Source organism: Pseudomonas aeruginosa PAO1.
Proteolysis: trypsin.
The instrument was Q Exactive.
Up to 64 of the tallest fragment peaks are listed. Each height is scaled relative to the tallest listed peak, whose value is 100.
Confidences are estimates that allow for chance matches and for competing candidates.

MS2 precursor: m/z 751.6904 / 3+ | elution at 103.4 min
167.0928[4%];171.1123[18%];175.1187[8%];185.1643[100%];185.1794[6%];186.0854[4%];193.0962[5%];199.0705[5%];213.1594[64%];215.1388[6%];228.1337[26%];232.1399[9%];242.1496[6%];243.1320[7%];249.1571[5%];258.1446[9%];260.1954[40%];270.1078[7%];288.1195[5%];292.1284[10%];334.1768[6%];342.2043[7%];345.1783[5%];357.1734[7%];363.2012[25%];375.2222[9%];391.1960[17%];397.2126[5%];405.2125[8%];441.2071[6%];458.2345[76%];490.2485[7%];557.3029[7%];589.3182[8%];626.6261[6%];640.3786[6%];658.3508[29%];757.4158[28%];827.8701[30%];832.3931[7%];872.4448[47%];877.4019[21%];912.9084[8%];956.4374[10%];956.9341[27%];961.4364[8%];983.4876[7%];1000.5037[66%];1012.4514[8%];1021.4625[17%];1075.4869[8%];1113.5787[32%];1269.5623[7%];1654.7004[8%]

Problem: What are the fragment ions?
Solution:
y2	260.1954
y3	375.2222
y4	490.2485
y5	589.3182
y8	832.3931
y9	961.4364
y10	1075.4869
y11	1269.5623
y15	1654.7004
y15^2	827.8701
y16^2	877.4019
y17^2	912.9084
y18^2	956.4374
b2	213.1594
b3	342.2043
y19-NH3^2	1012.4514
a2	185.1643
internal AVA	242.1496
internal SAV	258.1446
internal ESA-H2O	270.1078
internal ESA	288.1195

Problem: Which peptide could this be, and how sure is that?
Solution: VLESAVANAEH[+57.0215]NEGADVDDLK (0.90)

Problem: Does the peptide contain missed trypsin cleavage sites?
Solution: The peptide contains none.